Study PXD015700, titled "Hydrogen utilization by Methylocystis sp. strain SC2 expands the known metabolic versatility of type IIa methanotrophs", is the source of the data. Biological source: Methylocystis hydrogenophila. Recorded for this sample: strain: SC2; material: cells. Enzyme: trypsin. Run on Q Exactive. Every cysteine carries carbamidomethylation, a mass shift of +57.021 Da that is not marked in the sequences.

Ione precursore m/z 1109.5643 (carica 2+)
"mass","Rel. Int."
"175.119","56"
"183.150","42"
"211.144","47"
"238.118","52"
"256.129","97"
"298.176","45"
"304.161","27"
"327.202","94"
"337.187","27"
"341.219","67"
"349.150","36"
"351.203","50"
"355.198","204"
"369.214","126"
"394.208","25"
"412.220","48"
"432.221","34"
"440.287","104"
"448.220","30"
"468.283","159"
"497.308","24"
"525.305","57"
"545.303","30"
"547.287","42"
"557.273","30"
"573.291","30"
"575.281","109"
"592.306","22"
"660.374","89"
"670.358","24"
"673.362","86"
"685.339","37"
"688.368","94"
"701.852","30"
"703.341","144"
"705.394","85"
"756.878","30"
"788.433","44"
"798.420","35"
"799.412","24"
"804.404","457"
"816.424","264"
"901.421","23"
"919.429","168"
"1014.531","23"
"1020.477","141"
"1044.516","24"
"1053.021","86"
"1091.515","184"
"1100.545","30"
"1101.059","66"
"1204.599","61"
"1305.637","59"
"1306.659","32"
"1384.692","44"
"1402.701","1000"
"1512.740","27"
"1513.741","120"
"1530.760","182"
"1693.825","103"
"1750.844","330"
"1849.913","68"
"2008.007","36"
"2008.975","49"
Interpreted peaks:
m/z 175.12: y1
m/z 304.16: y2
m/z 432.22: y3
m/z 545.30: y4
m/z 673.36: y6
m/z 804.40: y7
m/z 919.43: y8
m/z 1020.48: y9
m/z 1091.52: y10
m/z 1204.60: y11
m/z 1305.64: y12
m/z 1402.70: y13
m/z 701.85: y13++
m/z 1530.76: y14
m/z 1693.83: y15
m/z 1750.84: y16
m/z 1849.91: y17
m/z 1053.02: y20++
m/z 211.14: b2
m/z 298.18: b3
m/z 369.21: b4
m/z 468.28: b5
m/z 525.31: b6
m/z 688.37: b7
m/z 816.42: b8
m/z 1014.53: b10
m/z 901.42: y8-H2O
m/z 1384.69: y13-H2O
m/z 1512.74: y14-H2O
m/z 1513.74: y14-NH3
m/z 756.88: y14-H2O++
m/z 1044.52: y20-NH3++
m/z 351.20: b4-H2O
m/z 670.36: b7-H2O
m/z 798.42: b8-H2O
m/z 183.15: a2
m/z 341.22: a4
m/z 440.29: a5
m/z 497.31: a6
m/z 660.37: a7
m/z 788.43: a8
m/z 1101.06: precursor-NH3++
m/z 238.12: int. PSA-H2O
m/z 256.13: int. PSA
m/z 349.15: int. GYQ
m/z 355.20: int. PSAV
m/z 412.22: int. PSAVG
m/z 448.22: int. VGYQ
m/z 575.28: int. PSAVGY
Call: IPSAVGYQPTLATDMGALQER - near certain
Theoretical neutral mass: 2217.1100 Da; Protein: ATP synthase subunit beta (atpD, A0A3G8M5E6); Location: 272-292; Observed mass: 2217.114 Da; Order taken from the database: G16-A17